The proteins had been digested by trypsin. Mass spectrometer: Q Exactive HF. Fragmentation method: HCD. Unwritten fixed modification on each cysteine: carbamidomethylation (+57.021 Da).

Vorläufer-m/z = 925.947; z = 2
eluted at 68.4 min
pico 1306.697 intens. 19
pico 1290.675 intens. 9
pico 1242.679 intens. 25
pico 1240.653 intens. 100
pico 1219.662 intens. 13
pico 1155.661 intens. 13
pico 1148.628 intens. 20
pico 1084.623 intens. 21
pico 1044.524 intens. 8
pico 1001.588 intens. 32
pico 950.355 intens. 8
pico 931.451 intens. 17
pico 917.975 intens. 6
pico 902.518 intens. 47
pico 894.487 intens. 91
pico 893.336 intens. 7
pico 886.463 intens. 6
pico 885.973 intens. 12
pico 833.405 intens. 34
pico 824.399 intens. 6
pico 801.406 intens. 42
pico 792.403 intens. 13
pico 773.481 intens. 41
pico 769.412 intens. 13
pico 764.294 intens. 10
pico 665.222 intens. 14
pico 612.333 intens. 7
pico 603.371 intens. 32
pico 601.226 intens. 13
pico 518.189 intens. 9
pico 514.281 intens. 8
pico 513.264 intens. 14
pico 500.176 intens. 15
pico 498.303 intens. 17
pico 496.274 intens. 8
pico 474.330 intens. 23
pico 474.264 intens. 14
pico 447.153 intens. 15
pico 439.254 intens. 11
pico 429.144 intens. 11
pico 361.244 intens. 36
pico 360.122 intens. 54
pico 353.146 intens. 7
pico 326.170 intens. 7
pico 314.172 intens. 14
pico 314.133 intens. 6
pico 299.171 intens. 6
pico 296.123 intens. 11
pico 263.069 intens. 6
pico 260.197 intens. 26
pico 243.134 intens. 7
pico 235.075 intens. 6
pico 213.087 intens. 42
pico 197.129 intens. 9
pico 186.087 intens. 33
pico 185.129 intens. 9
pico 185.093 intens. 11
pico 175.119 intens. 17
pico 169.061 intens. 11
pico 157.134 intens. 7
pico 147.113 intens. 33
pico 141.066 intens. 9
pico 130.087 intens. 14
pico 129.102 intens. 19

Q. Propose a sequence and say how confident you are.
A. ANPDM[Oxidation]SAM[Oxidation]VEGIELTLK (very high)

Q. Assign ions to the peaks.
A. 147.11 (y1), 260.20 (y2), 361.24 (y3), 474.33 (y4), 603.37 (y5), 773.48 (y7), 902.52 (y8), 1001.59 (y9), 1148.63 (y10), 1219.66 (y11), 1306.70 (y12), 833.41 (y15++), 186.09 (b2), 129.10 (y1-H2O), 130.09 (y1-NH3), 1084.62 (y10-CH4SO), 1155.66 (y11-CH4SO), 801.41 (y15-CH4SO++), 824.40 (y15-H2O++), 169.06 (b2-NH3), 360.12 (PDM[Oxidation] internal), 447.15 (PDM[Oxidation]S internal), 518.19 (PDM[Oxidation]SA internal), 665.22 (PDM[Oxidation]SAM[Oxidation] internal)

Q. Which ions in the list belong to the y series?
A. y1, y2, y3, y4, y5, y7, y8, y9, y10, y11, y12 and y15.

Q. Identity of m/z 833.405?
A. m/z 833.405 is due to y15++, that is, the last 15 residues (PDMSAMVEGIELTLK), charge 2+.

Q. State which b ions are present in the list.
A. b2.

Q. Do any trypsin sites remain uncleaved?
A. Zero missed sites.